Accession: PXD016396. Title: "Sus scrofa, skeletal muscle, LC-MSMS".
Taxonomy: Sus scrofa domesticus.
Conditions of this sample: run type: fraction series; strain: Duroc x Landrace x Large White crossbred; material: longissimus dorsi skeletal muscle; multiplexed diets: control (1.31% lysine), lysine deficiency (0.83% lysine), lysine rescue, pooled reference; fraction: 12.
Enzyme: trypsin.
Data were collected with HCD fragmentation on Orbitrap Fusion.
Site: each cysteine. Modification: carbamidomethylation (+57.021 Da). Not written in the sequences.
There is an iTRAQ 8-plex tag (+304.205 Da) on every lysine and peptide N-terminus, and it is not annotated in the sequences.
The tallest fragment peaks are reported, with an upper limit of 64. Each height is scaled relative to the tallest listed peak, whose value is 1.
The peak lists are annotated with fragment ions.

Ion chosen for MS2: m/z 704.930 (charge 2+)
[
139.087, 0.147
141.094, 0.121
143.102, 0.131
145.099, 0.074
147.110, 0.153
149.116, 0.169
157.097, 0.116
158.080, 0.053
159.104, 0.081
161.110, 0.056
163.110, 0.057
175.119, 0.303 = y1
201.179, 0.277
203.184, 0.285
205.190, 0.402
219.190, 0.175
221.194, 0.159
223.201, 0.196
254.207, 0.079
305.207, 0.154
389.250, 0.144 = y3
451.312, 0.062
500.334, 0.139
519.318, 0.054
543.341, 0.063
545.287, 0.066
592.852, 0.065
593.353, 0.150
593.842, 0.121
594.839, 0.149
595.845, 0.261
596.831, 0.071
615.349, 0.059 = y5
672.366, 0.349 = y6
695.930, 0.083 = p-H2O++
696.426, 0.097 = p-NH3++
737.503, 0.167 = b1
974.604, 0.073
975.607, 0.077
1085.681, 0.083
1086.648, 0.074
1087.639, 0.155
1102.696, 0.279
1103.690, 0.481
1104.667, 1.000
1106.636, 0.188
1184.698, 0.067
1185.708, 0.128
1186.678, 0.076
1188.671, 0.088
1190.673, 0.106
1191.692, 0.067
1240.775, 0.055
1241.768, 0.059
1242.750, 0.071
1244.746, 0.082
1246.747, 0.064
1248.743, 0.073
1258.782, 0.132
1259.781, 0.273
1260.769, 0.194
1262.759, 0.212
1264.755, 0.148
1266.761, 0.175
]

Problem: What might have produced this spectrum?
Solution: KGPETLR
ID confidence: 0.90